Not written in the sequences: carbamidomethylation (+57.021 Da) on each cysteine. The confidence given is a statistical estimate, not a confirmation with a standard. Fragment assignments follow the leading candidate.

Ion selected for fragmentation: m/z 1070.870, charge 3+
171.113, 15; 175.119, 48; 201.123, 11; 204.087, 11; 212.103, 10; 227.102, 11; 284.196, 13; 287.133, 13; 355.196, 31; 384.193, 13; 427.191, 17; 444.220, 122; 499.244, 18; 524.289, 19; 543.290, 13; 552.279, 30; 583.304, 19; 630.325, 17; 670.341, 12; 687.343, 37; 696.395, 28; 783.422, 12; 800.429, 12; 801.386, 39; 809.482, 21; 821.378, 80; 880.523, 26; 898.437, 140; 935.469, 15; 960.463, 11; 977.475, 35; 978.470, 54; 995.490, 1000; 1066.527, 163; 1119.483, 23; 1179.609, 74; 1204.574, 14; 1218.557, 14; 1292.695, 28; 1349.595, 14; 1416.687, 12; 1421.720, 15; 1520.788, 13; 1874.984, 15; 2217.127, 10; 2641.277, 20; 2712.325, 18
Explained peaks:
y1 +R 175.119
y4 +PGD 444.220
y5 +V 543.290
y6 +S 630.325
y7 +G 687.343
y8 +N 801.386
y9 +P 898.437
y10 +P 995.490
y11 +A 1066.527
y12 +L 1179.609
y13 +I 1292.695
y18 1874.984
y25 2641.277
y26 +A 2712.325
b2 +GI 171.113
b3 +L 284.196
b8 800.429
y4-NH3 427.191
y10-H2O 977.475
y10-NH3 978.470
LS internal 201.123
PN internal 212.103
PE internal 227.102
SQA internal 287.133
PEK internal 355.196
PPNGSV internal 552.279
PEKVEI internal 696.395
Call: GILSQAMVMCASSPEKVEILAPPNGSVPGDR - 0.99
Modifications: only the fixed ones
Matched intensity: 84%
Residues the ladder does not order: G1-I2, S4-Q5, M7-V8, M9-S13, P14-E18, P28-D30

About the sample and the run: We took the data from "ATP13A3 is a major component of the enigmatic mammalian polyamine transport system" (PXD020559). The sample was prepared from Cricetulus griseus. Sample details: strain: CHO cells; material: cells; extract: membrane fraction. The peptides result from digestion with trypsin. Note that the instrument was Q Exactive HF. Where isotope peaks gave a fragment's charge, it was converted to its singly charged m/z.